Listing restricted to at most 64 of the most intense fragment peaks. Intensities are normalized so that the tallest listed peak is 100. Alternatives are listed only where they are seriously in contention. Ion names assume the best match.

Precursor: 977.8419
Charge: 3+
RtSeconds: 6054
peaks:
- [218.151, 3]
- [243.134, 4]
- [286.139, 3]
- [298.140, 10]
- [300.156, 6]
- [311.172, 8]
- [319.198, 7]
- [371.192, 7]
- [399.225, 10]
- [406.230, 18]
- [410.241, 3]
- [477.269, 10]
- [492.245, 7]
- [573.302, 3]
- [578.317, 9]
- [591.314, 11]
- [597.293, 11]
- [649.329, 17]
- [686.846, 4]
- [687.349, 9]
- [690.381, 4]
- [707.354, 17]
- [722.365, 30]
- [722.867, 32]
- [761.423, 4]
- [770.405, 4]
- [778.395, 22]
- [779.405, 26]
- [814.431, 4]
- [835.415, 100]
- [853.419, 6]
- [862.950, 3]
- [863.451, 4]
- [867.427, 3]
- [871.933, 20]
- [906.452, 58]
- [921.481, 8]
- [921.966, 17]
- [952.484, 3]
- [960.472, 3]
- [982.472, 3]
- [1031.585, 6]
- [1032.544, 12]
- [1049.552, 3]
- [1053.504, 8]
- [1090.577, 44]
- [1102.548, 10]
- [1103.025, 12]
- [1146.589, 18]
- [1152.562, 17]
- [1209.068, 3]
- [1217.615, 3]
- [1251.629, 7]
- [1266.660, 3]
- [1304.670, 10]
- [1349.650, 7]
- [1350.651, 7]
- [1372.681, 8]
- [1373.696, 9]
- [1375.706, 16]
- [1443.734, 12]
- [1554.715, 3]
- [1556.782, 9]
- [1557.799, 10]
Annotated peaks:
- y2, 218.151
- y3, 319.198
- y4, 406.230
- y5, 477.269
- y6, 578.317
- y7, 707.354
- y8, 778.395
- y9, 835.415
- y10, 906.452
- y12, 1090.577
- y14, 1304.670
- y15, 1375.706
- b5, 492.245
- b6, 591.314
- b7, 690.381
- b8, 761.423
- b10, 1032.544
- b11, 1146.589
- b13, 1372.681
- b13^2, 686.846
- b14, 1443.734
- b14^2, 722.365
- b16^2, 814.431
- b17^2, 871.933
- b18^2, 921.481
- y11-NH3, 960.472
- b6-H2O, 573.302
- int(VAD), 286.139
- int(PEA), 298.140
- int(IAD), 300.156
- int(AIAD), 371.192
- int(IADV), 399.225
- b14^2 M+1, 722.867
- b13 M+1, 1373.696
Peptide call: AGYSLVVADRNPEAIADVIAAGAETASTAK (confidence 99%)
Modifications: none
Molecular formula: C126H207N35O45
Theoretical neutral mass: 2930.4985 Da
Precursor mass error: +1.8 ppm
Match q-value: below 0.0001
From protein: 2-hydroxy-3-oxopropionate reductase (garR, P0ABQ2)
Order taken from the database: A1-L5, D9-R10, P12-E13, I19-A20, A29-K30

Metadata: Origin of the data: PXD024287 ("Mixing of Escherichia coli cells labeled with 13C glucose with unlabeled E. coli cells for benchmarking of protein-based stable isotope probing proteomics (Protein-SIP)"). The biological source of the sample is Escherichia coli. Benchmark for protein-based stable isotope probing (Protein-SIP) algorithms. Escherichia coli was grown to near-complete labeling on M9 glucose in which 1% or 10% of the glucose was single-carbon (13C2) or fully labeled (13C1-6) 13C glucose, in triplicate cultures. Labeled cells were then mixed with unlabeled cells at fixed ratios (50% to 99% unlabeled) to test quantification of partial labeling. Recorded for this sample: strain: K-12; material: cell pellet; medium: M9 minimal medium with glucose. The proteins were cleaved with trypsin. MS/MS on Q Exactive Plus, fragmentation by HCD.